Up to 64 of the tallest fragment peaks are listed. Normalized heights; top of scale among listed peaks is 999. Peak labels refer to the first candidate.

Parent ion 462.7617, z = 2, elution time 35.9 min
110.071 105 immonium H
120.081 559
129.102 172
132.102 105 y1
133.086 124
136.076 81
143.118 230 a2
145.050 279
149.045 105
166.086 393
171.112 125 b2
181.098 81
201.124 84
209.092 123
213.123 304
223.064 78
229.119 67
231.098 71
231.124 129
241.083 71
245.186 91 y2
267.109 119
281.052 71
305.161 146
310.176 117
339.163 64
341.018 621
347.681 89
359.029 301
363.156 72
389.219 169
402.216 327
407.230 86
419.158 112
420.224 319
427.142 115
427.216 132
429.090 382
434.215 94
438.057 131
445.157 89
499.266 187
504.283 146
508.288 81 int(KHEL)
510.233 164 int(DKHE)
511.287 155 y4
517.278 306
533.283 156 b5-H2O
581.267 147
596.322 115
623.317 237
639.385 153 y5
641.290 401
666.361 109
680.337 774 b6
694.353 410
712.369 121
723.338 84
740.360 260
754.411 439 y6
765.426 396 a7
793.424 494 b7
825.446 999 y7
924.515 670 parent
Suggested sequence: VADKHELL (very strong, 99%)
Molecular formula: C41H69N11O13 | Error: +1.3 ppm | Explained intensity: 37% | Backbone bonds with an ion: 6 of 7 | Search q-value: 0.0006 | From protein: Eukaryotic translation initiation factor 3 subunit H (EIF3H, O15372) | Protein positions: 224-231 | Measured neutral mass: 923.509 Da | Order not fixed by the main ion series: H5-E6

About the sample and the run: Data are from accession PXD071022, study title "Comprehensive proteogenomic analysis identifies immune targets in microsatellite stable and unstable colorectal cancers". The biological material was derived from Homo sapiens. Recorded for this sample: material: primary tumor tissue (large intestine); clinical group: colorectal adenocarcinoma; extract: HLA class I peptides (W6/32 immunoprecipitation). Keep in mind that nobody digested this sample with a protease before measuring it. Tandem mass spectra were obtained on Orbitrap Ascend.